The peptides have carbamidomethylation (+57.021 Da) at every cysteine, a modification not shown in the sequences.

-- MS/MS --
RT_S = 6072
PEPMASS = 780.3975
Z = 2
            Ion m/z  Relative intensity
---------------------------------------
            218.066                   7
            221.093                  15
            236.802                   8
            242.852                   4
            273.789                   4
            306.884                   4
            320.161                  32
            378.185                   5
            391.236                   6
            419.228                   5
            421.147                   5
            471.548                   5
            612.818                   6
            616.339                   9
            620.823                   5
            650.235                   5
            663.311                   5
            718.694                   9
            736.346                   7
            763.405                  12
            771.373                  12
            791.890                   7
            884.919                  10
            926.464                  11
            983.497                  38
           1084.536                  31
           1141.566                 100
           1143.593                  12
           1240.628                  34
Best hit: YGVVGTGYFGAELAR 0.99
PTMs: none
Mass error: +1.6 ppm
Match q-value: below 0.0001
Observed mass: 1558.780 Da
Labelled peaks: 221.093 b2+, 320.161 b3+, 391.236 a4+, 419.228 b4+, 616.339 y6+, 620.823 y12++, 763.405 y7+, 926.464 y8+, 983.497 y9+, 1084.536 y10+, 1141.566 y11+, 1240.628 y12+

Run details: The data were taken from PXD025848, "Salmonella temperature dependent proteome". Source organism: Salmonella enterica subsp. enterica serovar Typhimurium str. 14028S. Recorded for this sample: strain: 14028s (NCTC 12023); genotype: wild type; material: whole cell lysate; treatment: growth temperature 20 °C; medium: LB medium. The digest was prepared with trypsin. Tandem mass spectra were obtained on Q Exactive.